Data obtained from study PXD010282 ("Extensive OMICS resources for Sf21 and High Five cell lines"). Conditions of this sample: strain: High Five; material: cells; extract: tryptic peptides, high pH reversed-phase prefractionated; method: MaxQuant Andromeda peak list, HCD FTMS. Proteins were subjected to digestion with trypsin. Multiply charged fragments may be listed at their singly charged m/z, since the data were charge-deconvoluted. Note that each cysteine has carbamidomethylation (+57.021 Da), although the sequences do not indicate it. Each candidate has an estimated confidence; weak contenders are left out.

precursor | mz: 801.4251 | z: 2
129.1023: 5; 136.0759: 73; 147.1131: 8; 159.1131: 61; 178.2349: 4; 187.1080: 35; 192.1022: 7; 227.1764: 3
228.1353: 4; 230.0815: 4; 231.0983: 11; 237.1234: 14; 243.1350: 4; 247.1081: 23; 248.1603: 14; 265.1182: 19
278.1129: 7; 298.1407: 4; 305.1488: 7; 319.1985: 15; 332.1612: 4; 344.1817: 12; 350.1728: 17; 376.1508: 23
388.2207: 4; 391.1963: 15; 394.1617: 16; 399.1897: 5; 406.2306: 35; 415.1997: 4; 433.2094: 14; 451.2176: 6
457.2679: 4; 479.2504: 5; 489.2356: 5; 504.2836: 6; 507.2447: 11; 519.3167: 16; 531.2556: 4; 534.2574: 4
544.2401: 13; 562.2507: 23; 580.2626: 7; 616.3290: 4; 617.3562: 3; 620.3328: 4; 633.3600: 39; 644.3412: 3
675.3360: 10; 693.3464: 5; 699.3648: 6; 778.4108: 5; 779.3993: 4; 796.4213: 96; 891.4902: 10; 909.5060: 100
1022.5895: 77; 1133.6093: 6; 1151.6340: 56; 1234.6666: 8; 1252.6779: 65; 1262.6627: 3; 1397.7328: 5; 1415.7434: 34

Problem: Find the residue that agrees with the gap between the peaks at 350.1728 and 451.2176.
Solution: The gap amounts to 101.0448; the matching residue is threonine (T) at residue mass 101.0477.

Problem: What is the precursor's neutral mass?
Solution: A neutral mass of 1600.836 Da follows from (m/z − 1.00728) × 2.

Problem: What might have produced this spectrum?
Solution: SVYTEILYNLSATK
Match confidence: very strong, 99%

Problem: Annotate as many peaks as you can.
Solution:
mz,ion
147.1131,y1
248.1603,y2
319.1985,y3
406.2306,y4
519.3167,y5
633.3600,y6
796.4213,y7
909.5060,y8
1022.5895,y9
1151.6340,y10
1252.6779,y11
1415.7434,y12
187.1080,b2
350.1728,b3
451.2176,b4
580.2626,b5
693.3464,b6
129.1023,y1-H2O
388.2207,y4-H2O
616.3290,y6-NH3
778.4108,y7-H2O
779.3993,y7-NH3
891.4902,y8-H2O
1234.6666,y11-H2O
1397.7328,y12-H2O
699.3648,y12-H2O++
332.1612,b3-H2O
433.2094,b4-H2O
562.2507,b5-H2O
675.3360,b6-H2O
159.1131,a2
227.1764,internal IL
228.1353,internal NL
231.0983,internal TE
237.1234,internal YT-CO
243.1350,internal EI
247.1081,internal YT-H2O
265.1182,internal YT
278.1129,internal YN
344.1817,internal TEI
376.1508,internal YTE-H2O
391.1963,internal LYN
394.1617,internal YTE
457.2679,internal TEIL
504.2836,internal ILYN
507.2447,internal YTEI
136.0759,imm(Y)

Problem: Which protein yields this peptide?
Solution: EKC/KEOPS complex subunit TPRKB-like (LOC113508099, A0A7E5X2H7, Trichoplusia ni), residues 81 to 94.

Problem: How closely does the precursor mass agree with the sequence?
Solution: Calc. m/z 801.4247, error +0.5 ppm.

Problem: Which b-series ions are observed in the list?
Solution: b2, b3, b4, b5 and b6.